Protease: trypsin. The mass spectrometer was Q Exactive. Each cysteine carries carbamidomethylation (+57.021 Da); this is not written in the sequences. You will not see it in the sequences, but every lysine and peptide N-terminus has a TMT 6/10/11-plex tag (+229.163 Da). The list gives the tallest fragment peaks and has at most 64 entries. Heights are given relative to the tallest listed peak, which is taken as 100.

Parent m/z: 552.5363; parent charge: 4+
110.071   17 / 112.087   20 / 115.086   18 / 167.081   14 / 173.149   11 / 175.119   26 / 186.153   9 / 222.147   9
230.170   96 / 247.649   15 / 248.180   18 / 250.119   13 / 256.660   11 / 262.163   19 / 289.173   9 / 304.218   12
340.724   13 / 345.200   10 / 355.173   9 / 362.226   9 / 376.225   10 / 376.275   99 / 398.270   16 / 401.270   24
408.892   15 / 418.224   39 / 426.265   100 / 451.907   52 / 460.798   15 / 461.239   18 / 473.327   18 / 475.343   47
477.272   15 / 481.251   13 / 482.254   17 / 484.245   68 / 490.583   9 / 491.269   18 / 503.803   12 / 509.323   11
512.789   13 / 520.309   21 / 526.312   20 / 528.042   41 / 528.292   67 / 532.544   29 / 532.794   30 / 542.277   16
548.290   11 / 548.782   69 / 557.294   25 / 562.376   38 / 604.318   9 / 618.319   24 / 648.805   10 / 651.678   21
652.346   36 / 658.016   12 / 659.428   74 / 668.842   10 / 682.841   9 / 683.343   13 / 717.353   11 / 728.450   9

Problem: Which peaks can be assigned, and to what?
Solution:
- y1, 376.275
- y2, 475.343
- y3, 562.376
- y4, 659.428
- b2++, 222.147
- b5++, 376.225
- b7++, 491.269
- b8++, 548.782
- b9+++, 418.224
- b10+++, 461.239
- y5-H3PO4, 728.450
- b2-NH3, 426.265
- b3-NH3++, 262.163
- b9-NH3++, 618.319
- b10-NH3++, 682.841
- parent-H3PO4++++, 528.042
- imm R-NH3, 112.087
- tag ion, 230.170
- parent-H3PO4++++ isotope, 528.292
- b10-NH3++ isotope, 683.343

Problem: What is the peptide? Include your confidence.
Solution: GRPPNTEDRES(ph)PSVK
Confidence: near certain, 99%

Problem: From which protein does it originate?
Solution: Myocyte-specific enhancer factor 2A (MEF2A, Q02078), residues 484 to 498.

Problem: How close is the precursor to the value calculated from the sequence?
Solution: By calculation the m/z is 552.5360, which means an error of +0.5 ppm.

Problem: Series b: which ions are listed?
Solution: b2, b5, b7, b8, b9 and b10.